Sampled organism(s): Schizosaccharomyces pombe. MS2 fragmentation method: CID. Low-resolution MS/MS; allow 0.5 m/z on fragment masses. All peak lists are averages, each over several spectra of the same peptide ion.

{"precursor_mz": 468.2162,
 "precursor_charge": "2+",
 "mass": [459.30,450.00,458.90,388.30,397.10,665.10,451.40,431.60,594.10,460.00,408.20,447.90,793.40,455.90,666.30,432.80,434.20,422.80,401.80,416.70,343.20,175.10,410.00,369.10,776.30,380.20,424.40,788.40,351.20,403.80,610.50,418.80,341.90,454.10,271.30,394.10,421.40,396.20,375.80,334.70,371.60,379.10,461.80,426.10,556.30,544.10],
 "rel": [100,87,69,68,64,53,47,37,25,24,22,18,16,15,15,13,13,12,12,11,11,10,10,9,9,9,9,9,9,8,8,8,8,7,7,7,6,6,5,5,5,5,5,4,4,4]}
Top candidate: AAQAC[Carbamidomethyl]SAEK
ID confidence: 99%
Modified residues: carbamidomethylation on C5; Intensity explained: 32%; Cleavages seen: 4 of 8
Annotation: 459.30 prec-H2O²⁺; 397.10 y7²⁺; 665.10 y6; 594.10 y5; 793.40 y7; 434.20 y4; 776.30 y7-NH3; 271.30 b3